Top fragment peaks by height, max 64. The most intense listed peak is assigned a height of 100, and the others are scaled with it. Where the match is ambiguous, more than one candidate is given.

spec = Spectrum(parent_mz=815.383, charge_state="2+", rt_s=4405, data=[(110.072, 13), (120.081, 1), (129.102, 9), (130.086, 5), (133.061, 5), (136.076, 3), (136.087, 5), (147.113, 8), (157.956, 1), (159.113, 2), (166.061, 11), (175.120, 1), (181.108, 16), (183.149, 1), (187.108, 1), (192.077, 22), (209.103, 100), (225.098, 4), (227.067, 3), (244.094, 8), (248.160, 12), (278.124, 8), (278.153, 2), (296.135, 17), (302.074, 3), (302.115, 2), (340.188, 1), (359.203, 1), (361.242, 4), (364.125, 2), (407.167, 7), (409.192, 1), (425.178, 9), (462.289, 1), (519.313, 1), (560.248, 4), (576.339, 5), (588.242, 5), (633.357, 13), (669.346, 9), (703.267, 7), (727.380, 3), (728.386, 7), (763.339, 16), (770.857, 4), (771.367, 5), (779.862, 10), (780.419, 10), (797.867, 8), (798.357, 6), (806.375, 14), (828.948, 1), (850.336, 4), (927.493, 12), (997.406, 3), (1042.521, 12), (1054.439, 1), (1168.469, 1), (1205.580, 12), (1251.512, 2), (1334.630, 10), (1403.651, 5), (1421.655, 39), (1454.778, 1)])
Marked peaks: imm H at 110.072; imm F at 120.081; y1-H2O+ at 129.102; y1-NH3+ at 130.086; imm Y at 136.076; y1+ at 147.113; a2+ at 181.108; b2+ at 209.103; internal-HS at 225.098; y2+ at 248.160; b3-H2O+ at 278.124; b3+ at 296.135; y3+ at 361.242; b4-H2O+ at 407.167; b4+ at 425.178; y4+ at 462.289; y5+ at 519.313; a5+ at 560.248; y6+ at 576.339; b5+ at 588.242; y7+ at 633.357; b6+ at 703.267; y14-H2O++ at 770.857; y14++ at 779.862; y8+ at 780.419; p-H2O++ at 806.375; b7+ at 850.336; y9+ at 927.493; b8+ at 997.406; y10+ at 1042.521; b11+ at 1168.469; y11+ at 1205.580; b12-H2O+ at 1251.512; y12+ at 1334.630; y13-H2O+ at 1403.651; y13+ at 1421.655
Rank 1: AHSEYDFFGGGTLTK (99%)
Mods: none; Chemical formula: C74H104N18O24; Intensity explained: 75%; Backbone bonds with an ion: 14 of 14; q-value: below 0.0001; Stretches of unproven order: none

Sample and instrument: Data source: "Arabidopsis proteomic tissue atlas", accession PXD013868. The specimen is from Arabidopsis thaliana. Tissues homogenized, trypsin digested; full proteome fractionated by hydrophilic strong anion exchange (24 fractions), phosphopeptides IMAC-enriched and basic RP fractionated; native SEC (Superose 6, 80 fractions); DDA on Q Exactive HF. Sample conditions: strain: Columbia-0; genotype: wild type. The protease used was trypsin. Note that the data were acquired on Q Exactive HF with HCD fragmentation.